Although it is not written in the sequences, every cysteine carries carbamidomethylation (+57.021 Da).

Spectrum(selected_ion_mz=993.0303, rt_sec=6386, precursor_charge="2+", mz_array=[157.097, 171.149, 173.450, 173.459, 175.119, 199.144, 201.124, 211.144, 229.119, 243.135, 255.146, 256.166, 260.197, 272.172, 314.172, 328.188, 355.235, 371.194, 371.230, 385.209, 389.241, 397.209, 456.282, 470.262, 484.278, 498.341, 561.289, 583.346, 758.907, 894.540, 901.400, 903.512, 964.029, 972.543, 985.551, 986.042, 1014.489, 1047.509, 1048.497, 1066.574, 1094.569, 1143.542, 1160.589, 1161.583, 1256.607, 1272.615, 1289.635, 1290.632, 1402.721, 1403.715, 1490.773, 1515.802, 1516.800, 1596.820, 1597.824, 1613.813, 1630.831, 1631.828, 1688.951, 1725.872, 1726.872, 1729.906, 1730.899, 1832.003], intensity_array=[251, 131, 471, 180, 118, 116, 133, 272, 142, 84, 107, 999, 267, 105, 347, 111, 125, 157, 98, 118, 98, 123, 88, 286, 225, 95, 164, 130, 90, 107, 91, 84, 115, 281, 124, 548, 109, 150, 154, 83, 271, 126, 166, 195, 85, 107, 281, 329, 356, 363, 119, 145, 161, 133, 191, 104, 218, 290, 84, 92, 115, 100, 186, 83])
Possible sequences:
1. GVVVDILELSRENGDELK, confident, 99%
Modifications: none
Mass error: -0.8 ppm
Explained intensity: 56%
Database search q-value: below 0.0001
Organism: Fusobacterium nucleatum
Residues the ladder does not order: G1-V2, S10-N13, G14-D15, L17-K18
Explained peaks: b3 (256.166), y12 iso1 (1403.715), y12 (1402.721), internal-VVD (314.172), y11 iso1 (1290.632), y14 iso1 (1631.828), b5 (470.262), y11 (1289.635), y2 (260.197), b2 (157.097), y14 (1630.831), y10 iso1 (1161.583), b15 iso1 (1597.824), y15 iso1 (1730.899), y10 (1160.589), y5 (561.289), y13 iso1 (1516.800), y9 (1047.509), y13 (1515.802), b15 (1596.820), b6 (583.346), b4 (355.235), b16 iso1 (1726.872), internal-VDI (328.188), y11-NH3 (1272.615), y14-NH3 (1613.813), y15 (1729.906), y3 (389.241), y3-H2O (371.230), b16 (1725.872)

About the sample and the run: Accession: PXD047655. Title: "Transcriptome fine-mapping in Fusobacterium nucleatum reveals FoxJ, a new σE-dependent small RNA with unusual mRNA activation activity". The sample derives from Fusobacterium nucleatum subsp. nucleatum ATCC 23726. Cleavage enzyme: trypsin. The instrument in this experiment was Orbitrap Fusion; ions were fragmented by HCD.